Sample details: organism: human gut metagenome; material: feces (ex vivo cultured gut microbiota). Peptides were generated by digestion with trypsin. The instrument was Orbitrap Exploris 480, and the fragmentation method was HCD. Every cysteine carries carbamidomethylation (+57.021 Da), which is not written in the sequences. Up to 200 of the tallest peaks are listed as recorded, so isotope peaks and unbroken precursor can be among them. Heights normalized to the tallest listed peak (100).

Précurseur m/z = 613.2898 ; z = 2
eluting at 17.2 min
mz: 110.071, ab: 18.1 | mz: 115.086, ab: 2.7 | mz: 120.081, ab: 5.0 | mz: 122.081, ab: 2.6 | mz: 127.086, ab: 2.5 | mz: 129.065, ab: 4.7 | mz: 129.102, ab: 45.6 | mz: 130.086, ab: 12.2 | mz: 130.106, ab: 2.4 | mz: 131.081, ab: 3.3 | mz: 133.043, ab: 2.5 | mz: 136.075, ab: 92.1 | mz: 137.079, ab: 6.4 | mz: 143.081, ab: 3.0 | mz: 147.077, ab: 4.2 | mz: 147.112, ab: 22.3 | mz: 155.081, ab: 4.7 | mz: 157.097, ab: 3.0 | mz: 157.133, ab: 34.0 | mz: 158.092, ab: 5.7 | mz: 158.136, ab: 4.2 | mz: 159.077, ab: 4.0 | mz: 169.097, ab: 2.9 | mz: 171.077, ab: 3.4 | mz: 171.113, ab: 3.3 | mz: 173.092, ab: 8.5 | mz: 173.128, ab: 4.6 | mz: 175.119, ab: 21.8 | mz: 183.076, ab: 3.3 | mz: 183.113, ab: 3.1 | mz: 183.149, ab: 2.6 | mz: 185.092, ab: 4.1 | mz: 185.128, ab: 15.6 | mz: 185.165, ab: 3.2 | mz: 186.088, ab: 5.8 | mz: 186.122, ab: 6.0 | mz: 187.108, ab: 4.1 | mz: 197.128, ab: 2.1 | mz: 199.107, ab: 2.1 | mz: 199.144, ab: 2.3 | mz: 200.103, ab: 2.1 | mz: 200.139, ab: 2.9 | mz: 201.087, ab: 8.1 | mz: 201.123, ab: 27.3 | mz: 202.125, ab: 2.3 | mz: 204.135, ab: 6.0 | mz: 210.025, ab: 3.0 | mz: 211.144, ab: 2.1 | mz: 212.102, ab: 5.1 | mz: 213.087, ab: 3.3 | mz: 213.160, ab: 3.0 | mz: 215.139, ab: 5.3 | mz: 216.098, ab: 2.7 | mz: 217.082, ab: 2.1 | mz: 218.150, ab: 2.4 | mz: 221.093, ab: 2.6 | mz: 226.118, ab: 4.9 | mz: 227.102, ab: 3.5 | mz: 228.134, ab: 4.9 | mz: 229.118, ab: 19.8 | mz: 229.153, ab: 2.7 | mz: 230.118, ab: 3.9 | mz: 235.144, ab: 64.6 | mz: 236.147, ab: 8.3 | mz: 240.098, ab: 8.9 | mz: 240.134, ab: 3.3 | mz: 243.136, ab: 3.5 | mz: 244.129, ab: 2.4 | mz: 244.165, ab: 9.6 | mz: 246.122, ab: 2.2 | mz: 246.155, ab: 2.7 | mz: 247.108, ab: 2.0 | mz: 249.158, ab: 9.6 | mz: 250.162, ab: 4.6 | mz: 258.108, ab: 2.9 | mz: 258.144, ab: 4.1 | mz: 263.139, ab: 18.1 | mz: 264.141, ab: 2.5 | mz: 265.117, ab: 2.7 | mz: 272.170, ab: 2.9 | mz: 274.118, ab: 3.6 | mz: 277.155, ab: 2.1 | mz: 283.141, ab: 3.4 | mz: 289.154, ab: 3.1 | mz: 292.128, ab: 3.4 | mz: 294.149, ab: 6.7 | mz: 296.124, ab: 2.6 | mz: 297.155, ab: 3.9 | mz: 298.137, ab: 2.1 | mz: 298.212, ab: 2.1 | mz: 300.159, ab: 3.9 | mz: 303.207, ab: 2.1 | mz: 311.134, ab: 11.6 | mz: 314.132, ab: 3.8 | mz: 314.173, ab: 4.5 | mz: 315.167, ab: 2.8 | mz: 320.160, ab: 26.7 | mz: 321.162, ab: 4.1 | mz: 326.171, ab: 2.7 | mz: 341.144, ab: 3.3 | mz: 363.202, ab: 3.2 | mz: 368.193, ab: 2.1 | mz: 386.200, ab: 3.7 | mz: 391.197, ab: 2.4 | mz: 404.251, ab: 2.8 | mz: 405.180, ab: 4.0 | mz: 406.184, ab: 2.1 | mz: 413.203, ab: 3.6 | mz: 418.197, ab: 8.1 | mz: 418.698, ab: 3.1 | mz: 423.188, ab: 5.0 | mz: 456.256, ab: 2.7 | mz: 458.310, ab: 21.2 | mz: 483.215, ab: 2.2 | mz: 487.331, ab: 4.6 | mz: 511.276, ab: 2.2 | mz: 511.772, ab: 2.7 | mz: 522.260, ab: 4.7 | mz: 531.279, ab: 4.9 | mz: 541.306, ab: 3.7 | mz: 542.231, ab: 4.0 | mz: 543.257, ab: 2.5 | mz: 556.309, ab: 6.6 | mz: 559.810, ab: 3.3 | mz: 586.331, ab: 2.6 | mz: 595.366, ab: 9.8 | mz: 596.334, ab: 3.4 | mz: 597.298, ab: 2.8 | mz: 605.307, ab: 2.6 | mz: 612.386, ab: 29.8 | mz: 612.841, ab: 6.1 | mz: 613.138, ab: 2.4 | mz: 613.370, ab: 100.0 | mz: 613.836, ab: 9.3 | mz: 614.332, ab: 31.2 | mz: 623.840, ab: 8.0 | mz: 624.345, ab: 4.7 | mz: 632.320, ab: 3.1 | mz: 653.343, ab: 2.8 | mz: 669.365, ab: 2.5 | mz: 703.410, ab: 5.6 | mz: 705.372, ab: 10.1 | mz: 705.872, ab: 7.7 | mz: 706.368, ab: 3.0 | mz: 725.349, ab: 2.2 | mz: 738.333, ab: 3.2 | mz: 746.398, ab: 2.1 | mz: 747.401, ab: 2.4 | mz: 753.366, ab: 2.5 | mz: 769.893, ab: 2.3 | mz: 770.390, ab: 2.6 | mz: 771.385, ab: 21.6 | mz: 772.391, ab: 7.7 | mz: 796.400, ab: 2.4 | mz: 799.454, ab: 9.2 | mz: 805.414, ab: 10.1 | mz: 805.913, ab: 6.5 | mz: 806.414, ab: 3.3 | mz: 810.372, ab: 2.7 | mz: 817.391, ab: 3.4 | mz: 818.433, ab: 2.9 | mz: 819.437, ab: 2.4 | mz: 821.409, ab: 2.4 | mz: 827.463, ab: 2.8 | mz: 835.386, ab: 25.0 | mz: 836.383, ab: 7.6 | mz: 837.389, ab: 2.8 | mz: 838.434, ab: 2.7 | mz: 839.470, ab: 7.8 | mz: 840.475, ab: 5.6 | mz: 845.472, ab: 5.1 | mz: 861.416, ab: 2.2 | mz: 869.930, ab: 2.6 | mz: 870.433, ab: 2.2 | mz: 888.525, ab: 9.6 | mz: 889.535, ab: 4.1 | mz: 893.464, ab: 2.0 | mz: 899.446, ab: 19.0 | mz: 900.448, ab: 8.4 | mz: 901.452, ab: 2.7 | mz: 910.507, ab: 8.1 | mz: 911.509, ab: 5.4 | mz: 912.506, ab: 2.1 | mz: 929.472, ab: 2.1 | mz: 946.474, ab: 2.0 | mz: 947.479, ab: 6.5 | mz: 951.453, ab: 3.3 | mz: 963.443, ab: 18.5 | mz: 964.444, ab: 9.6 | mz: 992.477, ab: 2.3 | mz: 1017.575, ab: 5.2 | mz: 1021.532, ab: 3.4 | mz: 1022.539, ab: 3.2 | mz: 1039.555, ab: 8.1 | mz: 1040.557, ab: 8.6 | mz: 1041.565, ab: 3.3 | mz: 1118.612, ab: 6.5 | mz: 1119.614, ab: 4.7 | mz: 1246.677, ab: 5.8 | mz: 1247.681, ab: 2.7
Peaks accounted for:
m/z 147.112: y1
m/z 294.149: y2
m/z 423.188: y3
m/z 522.260: y4
m/z 738.333: y6
m/z 835.386: y7
m/z 418.197: y7²⁺
m/z 963.443: y9
m/z 263.139: b2
m/z 320.160: b3
m/z 391.197: b4
m/z 129.102: y1-H2O
m/z 130.086: y1-NH3
m/z 405.180: y3-H2O
m/z 771.385: y7-CH4SO
m/z 386.200: y7-CH4SO²⁺
m/z 899.446: y9-CH4SO
m/z 235.144: a2
m/z 363.202: a4
m/z 226.118: internal GAP
m/z 228.134: internal VGA
m/z 296.124: internal PSE-H2O
m/z 314.132: internal PSE
m/z 413.203: internal PSEV
m/z 136.075: immonium Y
m/z 130.106: y1-H2O M+1
m/z 137.079: immonium Y M+1
m/z 236.147: a2 M+1
m/z 264.141: b2 M+1
m/z 321.162: b3 M+1
m/z 406.184: y3-H2O M+1
m/z 418.698: y7²⁺ M+1
m/z 772.391: y7-CH4SO M+1
m/z 836.383: y7 M+1
m/z 837.389: y7 M+2
m/z 900.448: y9-CH4SO M+1
m/z 901.452: y9-CH4SO M+2
m/z 964.444: y9 M+1
Leading candidate: YVGAPSEVEM(ox)K (99%)
Chemical formula: C53H84N12O19S | Calculated mass: 1224.5696 Da | Explained intensity: 35% | Bond coverage: 8 of 10 | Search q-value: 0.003 | Order not shown by the fragments: Y1-V2, S6-E7